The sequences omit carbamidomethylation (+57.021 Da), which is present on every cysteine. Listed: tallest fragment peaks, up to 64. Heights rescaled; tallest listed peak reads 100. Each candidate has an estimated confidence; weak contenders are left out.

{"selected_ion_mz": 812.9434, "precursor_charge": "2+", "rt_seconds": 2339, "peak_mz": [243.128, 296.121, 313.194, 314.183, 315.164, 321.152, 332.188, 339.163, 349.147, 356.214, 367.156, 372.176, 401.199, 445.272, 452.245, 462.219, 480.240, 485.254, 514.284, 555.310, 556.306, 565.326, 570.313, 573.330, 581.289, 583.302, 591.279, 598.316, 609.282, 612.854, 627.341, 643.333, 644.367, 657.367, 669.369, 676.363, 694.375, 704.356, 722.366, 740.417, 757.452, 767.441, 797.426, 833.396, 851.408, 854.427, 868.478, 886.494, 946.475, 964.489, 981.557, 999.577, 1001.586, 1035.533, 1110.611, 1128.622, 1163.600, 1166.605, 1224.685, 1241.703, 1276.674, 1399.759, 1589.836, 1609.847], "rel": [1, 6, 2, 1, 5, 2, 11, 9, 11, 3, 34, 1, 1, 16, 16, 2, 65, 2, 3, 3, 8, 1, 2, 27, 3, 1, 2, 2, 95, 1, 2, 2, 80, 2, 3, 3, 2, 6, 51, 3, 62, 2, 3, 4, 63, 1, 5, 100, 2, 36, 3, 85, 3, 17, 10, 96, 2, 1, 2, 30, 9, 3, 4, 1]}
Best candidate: QPSALELEIAQIQGK - 99%
Mods: none | Chemical formula: C71H121N19O24 | Bonds covered: 10 of 14 | Residues whose order the peaks leave open: Q1-P2, S3-A4, Q13-K15
Peak annotations: b3-NH3 (296.121); y3-NH3 (315.164); y3 (332.188); LEL internal (356.214); b4-NH3 (367.156); ELE internal (372.176); SALE internal (401.199); y4 (445.272); b5-NH3 (480.240); LELE internal (485.254); y5-NH3 (556.306); y5 (573.330); b6-NH3 (609.282); y6-NH3 (627.341); y6 (644.367); b7-NH3 (722.366); y7-NH3 (740.417); y7 (757.452); b8-NH3 (851.408); y8-H2O (868.478); y8 (886.494); b9-NH3 (964.489); y9-H2O (981.557); y9 (999.577); b10-NH3 (1035.533); y10-H2O (1110.611); y10 (1128.622); b11-NH3 (1163.600); y11-NH3 (1224.685); y11 (1241.703); b12-NH3 (1276.674); y13 (1399.759)

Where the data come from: The material is from Periconia digitata. Sample conditions: strain: Y3 (CNCM I-4278); material: mycelium. The proteins were cleaved with trypsin. Instrument: timsTOF Pro.